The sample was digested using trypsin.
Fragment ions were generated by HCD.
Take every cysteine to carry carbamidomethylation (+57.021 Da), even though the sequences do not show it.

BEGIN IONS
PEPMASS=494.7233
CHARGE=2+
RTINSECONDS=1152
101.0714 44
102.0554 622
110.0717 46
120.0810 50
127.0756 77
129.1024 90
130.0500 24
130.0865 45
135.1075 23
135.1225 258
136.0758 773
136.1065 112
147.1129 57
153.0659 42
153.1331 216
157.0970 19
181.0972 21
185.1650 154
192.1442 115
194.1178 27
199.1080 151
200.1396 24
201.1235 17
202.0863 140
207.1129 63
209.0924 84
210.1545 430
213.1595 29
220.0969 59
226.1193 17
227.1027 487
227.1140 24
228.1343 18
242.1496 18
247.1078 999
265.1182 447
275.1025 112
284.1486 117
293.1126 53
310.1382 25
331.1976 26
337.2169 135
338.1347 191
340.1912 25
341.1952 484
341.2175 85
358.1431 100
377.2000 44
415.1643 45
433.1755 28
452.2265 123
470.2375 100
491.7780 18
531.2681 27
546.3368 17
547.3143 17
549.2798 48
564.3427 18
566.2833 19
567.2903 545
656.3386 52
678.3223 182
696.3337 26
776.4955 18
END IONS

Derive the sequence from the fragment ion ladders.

The 2+ precursor ion, m/z 494.7233, has neutral mass 987.432 Da.

y series read C-terminus first; origin at water plus a proton (19.018):
y1 153.1331: +134.1153 = K(+6.02)
y2 210.1545: +57.0214 = G
y3 341.1952: +131.0407 = M
y4 470.2375: +129.0423 = E
y5 567.2903: +97.0528 = P
y6 696.3337: +129.0434 = E
Interval from the last y ion to the full peptide (MH+): 292.11 = a mass that would fit E + Y

What the steps support is [292.11]EPEMGK(+6); they leave the rest open.

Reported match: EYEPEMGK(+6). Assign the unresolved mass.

292.11 = EY (calculated 292.106)
Whole peptide: calculated 987.431 Da, measured 987.432.

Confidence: 0.99
Peaks accounted for:
102.0554 → a1
135.1225 → y1-H2O
136.0758 → Imm-Y
136.1065 → y1-NH3
153.1331 → y1
192.1442 → y2-H2O
199.1080 → internal-EP-CO
209.0924 → internal-EP-H2O
210.1545 → y2
227.1027 → internal-EP
265.1182 → a2
275.1025 → b2-H2O
284.1486 → y5++
293.1126 → b2
341.1952 → y3
358.1431 → internal-PEM
415.1643 → internal-PEMG
452.2265 → y4-H2O
470.2375 → y4
549.2798 → y5-H2O
567.2903 → y5
678.3223 → y6-H2O
696.3337 → y6